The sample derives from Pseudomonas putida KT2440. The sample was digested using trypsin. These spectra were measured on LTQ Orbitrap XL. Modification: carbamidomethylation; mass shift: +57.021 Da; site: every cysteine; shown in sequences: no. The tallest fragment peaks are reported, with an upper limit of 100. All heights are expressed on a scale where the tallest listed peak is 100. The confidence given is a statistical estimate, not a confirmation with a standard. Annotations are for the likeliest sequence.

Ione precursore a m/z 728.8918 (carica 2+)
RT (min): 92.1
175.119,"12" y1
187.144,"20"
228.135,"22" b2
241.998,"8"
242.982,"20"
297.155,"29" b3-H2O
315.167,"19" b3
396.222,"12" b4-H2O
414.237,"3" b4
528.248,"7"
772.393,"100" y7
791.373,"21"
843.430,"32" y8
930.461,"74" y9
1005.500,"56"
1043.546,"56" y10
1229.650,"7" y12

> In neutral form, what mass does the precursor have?
It is 1455.769 Da, since (m/z − 1.00728) × 2 gives that value.

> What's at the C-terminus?
Arginine (R)

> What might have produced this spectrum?
LNSVLSAPATQEAR (prob. 99%)

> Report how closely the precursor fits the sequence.
Computed m/z 728.8914, giving +0.6 ppm error.

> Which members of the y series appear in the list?
y1, y7, y8, y9, y10 and y12.

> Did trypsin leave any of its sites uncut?
No site was missed.

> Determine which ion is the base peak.
m/z 772.393: y7, the last 7 residues (PATQEAR), charge 1+.